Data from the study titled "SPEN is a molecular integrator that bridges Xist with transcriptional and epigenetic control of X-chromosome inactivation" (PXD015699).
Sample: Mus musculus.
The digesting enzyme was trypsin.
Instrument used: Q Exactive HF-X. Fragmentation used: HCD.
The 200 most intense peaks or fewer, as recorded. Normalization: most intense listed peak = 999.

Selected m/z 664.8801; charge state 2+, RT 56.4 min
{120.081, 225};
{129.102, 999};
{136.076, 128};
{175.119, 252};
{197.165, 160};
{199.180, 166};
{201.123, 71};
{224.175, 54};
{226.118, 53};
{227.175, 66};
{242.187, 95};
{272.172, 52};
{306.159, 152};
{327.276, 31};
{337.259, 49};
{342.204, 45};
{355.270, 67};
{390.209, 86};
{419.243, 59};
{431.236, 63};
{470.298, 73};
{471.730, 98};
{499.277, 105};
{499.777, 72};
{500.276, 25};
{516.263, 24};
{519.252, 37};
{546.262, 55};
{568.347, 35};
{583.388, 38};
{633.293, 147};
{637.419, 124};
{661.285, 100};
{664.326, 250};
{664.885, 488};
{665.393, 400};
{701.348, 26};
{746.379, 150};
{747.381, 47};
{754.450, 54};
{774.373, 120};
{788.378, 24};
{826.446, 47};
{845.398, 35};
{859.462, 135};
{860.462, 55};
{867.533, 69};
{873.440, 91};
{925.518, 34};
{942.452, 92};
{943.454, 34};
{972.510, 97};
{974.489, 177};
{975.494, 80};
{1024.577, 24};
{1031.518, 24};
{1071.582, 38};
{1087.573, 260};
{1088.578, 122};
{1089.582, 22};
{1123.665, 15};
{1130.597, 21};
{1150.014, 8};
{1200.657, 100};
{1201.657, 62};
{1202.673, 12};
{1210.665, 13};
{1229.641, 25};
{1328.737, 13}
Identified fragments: 175.119: y1 | 224.175: b2-H2O | 242.187: b2 | 327.276: a3 | 337.259: b3-H2O | 342.204: int. LLD | 355.270: b3 | 390.209: y4 | 470.298: b4 | 519.252: y5 | 633.293: y6 | 664.885: p(2+) | 665.393: p(2+) iso1 | 746.379: y7 | 747.381: y7 iso1 | 859.462: y8 | 860.462: y8 iso1 | 974.489: y9 | 975.494: y9 iso1 | 1087.573: y10 | 1088.578: y10 iso1 | 1089.582: y10 iso2 | 1200.657: y11 | 1201.657: y11 iso1
Likeliest peptide: KLLDLLNEGSAR
Estimated confidence: very high
Also possible: none in contention
Elemental formula: C57H101N17O19 | Monoisotopic mass: 1327.7460 Da | Cleavages seen: 9 of 11 | Protein: Kinesin-like protein KIF22 (Kif22, Q3V300) | Observed mass: 1327.746 Da | Stretches of unproven order: G9-A11